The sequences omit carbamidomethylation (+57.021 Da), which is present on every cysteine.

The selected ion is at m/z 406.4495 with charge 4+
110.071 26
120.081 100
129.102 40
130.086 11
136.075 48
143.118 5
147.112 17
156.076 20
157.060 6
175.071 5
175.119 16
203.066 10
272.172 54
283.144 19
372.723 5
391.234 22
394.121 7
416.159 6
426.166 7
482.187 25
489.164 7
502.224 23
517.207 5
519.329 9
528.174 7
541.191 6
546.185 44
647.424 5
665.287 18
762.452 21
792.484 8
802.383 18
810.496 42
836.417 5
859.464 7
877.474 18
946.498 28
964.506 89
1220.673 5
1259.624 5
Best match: M[Oxidation]PEDGLSDDKKPFK
ID confidence: confident, 99%
Modified residues: oxidation on M1 | Theoretical neutral mass: 1621.7658 Da | Error: +1.9 ppm | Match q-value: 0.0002 | Source protein: Caldesmon (CALD1, Q05682) | Protein's organism: Homo sapiens | Precursor neutral mass: 1621.769 Da | Stretches of unproven order: M1-D4, P12-F13
Annotation:
- 147.112: y1+
- 391.234: y3+
- 519.329: y4+
- 647.424: y5+
- 762.452: y6+
- 877.474: y7+
- 964.506: y8+
- 489.164: b4+
- 546.185: b5+
- 129.102: y1-H2O+
- 130.086: y1-NH3+
- 372.723: y6-H2O++
- 859.464: y7-H2O+
- 946.498: y8-H2O+
- 482.187: b5-CH4SO+
- 528.174: b5-H2O+
- 175.071: int. SD-CO
- 203.066: int. SD
- 120.081: immonium F

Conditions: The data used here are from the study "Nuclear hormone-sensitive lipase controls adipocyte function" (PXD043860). Organism(s): Homo sapiens. Proteins were proteolysed with trypsin. Instrument used: Q Exactive. Fragment peaks have been charge-reduced to 1+ wherever their charge could be determined.